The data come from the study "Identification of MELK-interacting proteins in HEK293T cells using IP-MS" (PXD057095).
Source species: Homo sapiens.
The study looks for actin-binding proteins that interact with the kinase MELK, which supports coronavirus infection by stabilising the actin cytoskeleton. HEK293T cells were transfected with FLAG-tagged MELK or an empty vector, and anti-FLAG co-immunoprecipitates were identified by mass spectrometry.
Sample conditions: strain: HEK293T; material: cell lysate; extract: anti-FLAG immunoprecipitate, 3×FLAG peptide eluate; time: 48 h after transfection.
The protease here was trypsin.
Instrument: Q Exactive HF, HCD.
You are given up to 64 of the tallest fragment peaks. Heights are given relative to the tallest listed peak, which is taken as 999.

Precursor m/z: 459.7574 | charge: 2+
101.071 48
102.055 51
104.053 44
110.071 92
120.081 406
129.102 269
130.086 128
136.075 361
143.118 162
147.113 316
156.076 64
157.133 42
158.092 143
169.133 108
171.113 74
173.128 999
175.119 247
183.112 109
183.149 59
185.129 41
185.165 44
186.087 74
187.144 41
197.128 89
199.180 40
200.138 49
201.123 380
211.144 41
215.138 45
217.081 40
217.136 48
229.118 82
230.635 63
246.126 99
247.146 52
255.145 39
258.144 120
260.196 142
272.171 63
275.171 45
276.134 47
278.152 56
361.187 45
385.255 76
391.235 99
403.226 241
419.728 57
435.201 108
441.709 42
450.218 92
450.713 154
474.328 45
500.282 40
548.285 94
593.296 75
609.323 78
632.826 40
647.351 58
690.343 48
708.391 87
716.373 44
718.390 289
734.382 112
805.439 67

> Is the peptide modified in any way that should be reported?
Yes, it is modified: carbamidomethylation on C6.

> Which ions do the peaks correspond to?
y1 +K 147.113 | y2 +Q 275.171 | y3 +C(cam) 435.201 | y4 +L 548.285 | y6 +GL 718.390 | b2 +SL 201.123 | b3 +G 258.144 | y1-H2O 129.102 | y1-NH3 130.086 | b2-H2O 183.112 | a2 173.128 | imm Q 101.071

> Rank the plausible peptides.
SLGLLC(cam)QK
ID confidence: 99%

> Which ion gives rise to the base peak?
m/z 173.128 is identified as a2, representing the first 2 residues (SL), charge 1+, minus CO.

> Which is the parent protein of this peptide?
Transcription factor E2F7 (E2F7, Q96AV8), residues 146 to 153.